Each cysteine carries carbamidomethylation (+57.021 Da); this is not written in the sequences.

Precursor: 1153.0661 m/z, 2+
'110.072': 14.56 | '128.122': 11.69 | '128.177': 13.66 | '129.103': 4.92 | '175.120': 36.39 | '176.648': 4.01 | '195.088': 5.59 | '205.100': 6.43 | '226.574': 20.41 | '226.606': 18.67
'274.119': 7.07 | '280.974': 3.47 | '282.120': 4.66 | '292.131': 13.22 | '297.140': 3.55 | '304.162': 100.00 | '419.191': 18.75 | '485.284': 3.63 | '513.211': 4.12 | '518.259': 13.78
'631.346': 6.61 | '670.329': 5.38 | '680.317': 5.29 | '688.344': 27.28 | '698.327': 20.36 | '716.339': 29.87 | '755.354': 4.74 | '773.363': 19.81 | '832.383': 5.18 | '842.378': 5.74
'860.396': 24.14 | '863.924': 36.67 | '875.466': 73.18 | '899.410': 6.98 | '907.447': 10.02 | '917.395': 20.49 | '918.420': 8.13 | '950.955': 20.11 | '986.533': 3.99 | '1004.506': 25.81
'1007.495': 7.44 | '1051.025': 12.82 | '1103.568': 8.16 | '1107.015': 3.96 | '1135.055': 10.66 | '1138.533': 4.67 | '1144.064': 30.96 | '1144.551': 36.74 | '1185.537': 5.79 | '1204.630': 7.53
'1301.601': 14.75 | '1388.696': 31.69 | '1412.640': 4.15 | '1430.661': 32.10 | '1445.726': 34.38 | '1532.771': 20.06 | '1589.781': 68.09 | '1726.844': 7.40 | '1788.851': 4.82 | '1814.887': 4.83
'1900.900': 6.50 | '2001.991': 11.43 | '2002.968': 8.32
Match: GFSISSHGSGPSTVEPFLVDER
How sure: almost certain
Other contenders: none found
Formula: C101H153N27O35 | Error: +6.7 ppm | Residues whose order the peaks leave open: G1-F2, P11-S12, P16-F17
Assignments: 175.120: y1, 304.162: y2, 419.191: y3, 518.259: y4, 631.346: y5, 875.466: y7, 1004.506: y8, 1103.568: y9, 1204.630: y10, 1388.696: y12, 1445.726: y13, 1532.771: y14, 1589.781: y15, 1726.844: y16, 863.924: y16++, 907.447: y17++, 1900.900: y18, 950.955: y18++, 1007.495: y19++, 1051.025: y20++, 205.100: b2, 292.131: b3, 716.339: b7, 773.363: b8, 860.396: b9, 917.395: b10, 1301.601: b14, 1430.661: b15, 2001.991: b20, 274.119: b3-H2O, 698.327: b7-H2O, 755.354: b8-H2O, 842.378: b9-H2O, 899.410: b10-H2O, 1412.640: b15-H2O, 688.344: a7, 1144.064: p-H2O++, 1144.551: p-NH3++, 195.088: int HG, 282.120: int SHG, 110.072: immonium H

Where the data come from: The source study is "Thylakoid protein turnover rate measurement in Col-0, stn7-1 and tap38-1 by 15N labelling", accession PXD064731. Sample origin: Arabidopsis thaliana. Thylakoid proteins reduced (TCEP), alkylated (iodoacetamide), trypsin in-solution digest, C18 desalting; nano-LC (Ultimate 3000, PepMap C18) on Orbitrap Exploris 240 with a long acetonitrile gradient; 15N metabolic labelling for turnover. Sample conditions: strain: Col-0; genotype: wild type; treatment: 15N metabolic labelling. Proteins were cut into peptides with trypsin. Peptides were fragmented with HCD and the spectra were recorded on Orbitrap Exploris 240.